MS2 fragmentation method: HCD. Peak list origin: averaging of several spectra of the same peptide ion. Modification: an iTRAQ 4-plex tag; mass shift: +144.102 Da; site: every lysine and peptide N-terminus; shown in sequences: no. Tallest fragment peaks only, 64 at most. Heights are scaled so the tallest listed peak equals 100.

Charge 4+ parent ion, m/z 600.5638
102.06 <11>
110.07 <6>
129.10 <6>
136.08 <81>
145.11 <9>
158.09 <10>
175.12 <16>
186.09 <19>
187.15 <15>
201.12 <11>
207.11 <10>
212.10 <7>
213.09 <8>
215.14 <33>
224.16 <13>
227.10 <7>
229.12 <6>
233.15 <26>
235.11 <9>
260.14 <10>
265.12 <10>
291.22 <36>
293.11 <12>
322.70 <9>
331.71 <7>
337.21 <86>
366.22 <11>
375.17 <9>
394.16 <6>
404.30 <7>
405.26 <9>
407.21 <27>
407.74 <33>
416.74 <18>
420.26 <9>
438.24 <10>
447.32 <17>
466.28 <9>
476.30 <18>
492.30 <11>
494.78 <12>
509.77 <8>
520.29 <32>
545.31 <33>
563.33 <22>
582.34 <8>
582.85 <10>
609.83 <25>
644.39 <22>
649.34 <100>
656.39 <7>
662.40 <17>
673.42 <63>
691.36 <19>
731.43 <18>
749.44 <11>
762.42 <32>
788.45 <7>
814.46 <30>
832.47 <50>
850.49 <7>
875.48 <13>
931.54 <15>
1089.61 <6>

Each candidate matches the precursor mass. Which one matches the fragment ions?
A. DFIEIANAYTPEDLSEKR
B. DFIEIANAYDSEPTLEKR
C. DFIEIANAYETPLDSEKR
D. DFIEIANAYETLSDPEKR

D, i.e. DFIEIANAYETLSDPEKR.

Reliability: 99%
Explained peaks: b4 (649.34), y4 2+ (337.21), imm(Y) (136.08), y4 (673.42), y8 2+ (545.31), int TL (215.14), b5 (762.42), b3 (520.29), b2 (407.21), y9 2+ (609.83), y10 2+ (691.36), int AN (186.09), y2 (447.32), y1 (175.12), int TL-CO (187.15), y6 (875.48), y2 2+ (224.16), int YE (293.11), y7 2+ (494.78), int LS (201.12), a3 (492.30), imm(E) (102.06), y1-NH3 (158.09), int AY-CO (207.11), y6 2+ (438.24), b1 (260.14), int YE-CO (265.12), int AY (235.11), intact tag (145.11), int DP (213.09), y5 (788.45), y4-NH3 (656.39), int PE (227.10), int YET (394.16), y8 (1089.61)